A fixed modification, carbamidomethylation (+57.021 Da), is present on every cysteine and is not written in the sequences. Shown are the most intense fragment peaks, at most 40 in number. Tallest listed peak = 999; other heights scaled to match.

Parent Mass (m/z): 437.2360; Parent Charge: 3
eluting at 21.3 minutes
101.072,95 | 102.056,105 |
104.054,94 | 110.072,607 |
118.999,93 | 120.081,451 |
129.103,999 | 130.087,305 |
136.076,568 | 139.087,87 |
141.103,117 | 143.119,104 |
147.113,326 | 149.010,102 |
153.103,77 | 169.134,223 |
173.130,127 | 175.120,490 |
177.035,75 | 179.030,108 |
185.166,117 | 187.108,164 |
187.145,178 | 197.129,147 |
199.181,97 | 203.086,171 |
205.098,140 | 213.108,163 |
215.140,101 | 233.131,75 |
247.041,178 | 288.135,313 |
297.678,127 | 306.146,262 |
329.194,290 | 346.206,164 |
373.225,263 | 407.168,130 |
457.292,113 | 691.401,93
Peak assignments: 104.054 imm. M | 110.072 imm. H | 175.120 y1 | 297.678 y5²⁺ | 329.194 y3 | 346.206 y6²⁺ | 457.292 y4 | 691.401 y6
Peptide candidates:
  M(ox)MLINPHKPGR (confidence 65%)
  MM(ox)LINPHKPGR (confidence 30%)
Measured neutral mass: 1308.686 Da

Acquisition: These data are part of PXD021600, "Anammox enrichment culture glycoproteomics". Species in the dataset: Candidatus Kuenenia stuttgartensis and Candidatus Brocadia sapporoensis. Recorded for this sample: material: enrichment culture biomass. Peptides were produced with trypsin as the protease. Acquisition: HCD on Q Exactive.